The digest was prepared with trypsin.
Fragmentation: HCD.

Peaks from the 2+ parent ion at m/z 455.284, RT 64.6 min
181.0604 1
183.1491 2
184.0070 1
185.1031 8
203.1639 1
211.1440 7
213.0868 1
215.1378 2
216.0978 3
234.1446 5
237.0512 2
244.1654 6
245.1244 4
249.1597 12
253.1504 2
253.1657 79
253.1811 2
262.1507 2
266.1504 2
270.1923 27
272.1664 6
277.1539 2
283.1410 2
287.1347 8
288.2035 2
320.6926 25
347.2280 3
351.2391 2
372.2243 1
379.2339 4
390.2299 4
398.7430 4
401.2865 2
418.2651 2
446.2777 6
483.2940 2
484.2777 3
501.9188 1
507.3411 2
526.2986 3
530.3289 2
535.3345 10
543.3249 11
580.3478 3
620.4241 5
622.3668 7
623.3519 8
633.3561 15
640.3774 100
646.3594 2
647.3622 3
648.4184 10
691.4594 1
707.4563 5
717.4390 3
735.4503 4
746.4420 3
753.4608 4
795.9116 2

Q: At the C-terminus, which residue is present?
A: Arginine, written R.

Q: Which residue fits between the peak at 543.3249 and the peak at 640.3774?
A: The gap is 97.0525, which matches proline (P), residue mass 97.0528.

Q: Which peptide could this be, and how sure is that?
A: {"LRPPAISR": "99%"}

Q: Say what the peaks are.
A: 245.1244: y2-NH3; 253.1657: b2-NH3; 262.1507: y2; 266.1504: internal-PPA; 270.1923: b2; 272.1664: y5++; 320.6926: y6++; 379.2339: internal-PPAI; 390.2299: y7-NH3++; 398.7430: y7++; 507.3411: a5; 526.2986: y5-NH3; 535.3345: b5; 543.3249: y5; 620.4241: a6; 622.3668: y6-H2O; 623.3519: y6-NH3; 640.3774: y6; 648.4184: b6; 707.4563: a7; 717.4390: b7-H2O; 735.4503: b7

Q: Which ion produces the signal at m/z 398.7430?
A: m/z 398.7430 represents y7++, namely the last 7 residues (RPPAISR), charge 2+.

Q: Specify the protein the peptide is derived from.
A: Cytochrome c, putative (CT1734, Q8KBQ1), residues 92 to 99.

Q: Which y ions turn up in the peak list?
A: y2, y5, y6 and y7.

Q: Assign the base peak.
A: Ion y6 is the peak at m/z 640.3774: the last 6 residues (PPAISR), charge 1+.